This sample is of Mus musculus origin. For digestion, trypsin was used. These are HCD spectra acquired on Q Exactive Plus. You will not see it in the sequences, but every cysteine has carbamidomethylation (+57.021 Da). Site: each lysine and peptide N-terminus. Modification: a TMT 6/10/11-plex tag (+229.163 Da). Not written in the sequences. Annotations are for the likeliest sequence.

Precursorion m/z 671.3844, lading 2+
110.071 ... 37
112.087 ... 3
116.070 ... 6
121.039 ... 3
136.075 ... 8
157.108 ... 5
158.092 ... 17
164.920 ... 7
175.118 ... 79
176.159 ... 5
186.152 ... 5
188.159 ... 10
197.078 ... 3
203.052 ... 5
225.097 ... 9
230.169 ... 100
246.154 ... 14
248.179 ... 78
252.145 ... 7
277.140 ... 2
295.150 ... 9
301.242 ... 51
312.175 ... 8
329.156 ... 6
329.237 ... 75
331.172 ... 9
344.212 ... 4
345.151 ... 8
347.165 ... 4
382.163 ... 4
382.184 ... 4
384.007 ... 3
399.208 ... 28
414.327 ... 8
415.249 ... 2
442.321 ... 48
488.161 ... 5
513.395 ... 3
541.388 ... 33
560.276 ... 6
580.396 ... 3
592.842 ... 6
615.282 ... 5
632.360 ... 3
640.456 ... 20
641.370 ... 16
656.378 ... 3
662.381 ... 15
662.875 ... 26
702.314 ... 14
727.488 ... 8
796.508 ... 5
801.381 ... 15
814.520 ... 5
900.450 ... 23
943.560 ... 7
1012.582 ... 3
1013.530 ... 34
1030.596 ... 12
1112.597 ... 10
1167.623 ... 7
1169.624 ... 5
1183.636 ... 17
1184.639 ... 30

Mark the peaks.
175.118 = y1 | 312.175 = y2 | 399.208 = y3 | 615.282 = y5 | 702.314 = y6 | 801.381 = y7 | 900.450 = y8 | 1013.530 = y9 | 329.237 = b1 | 442.321 = b2 | 541.388 = b3 | 640.456 = b4 | 727.488 = b5 | 814.520 = b6 | 943.560 = b7 | 1030.596 = b8 | 157.108 = y1-H2O | 158.092 = y1-NH3 | 295.150 = y2-NH3 | 382.184 = y3-NH3 | 796.508 = b6-H2O | 1012.582 = b8-H2O | 301.242 = a1 | 414.327 = a2 | 513.395 = a3 | 662.381 = prec-H2O++ | 662.875 = prec-NH3++ | 225.097 = internal SH | 110.071 = immonium H | 112.087 = immonium R-NH3 | 230.169 = tag ion

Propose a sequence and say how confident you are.
#1 VIVVSSESHR, almost certain, 99%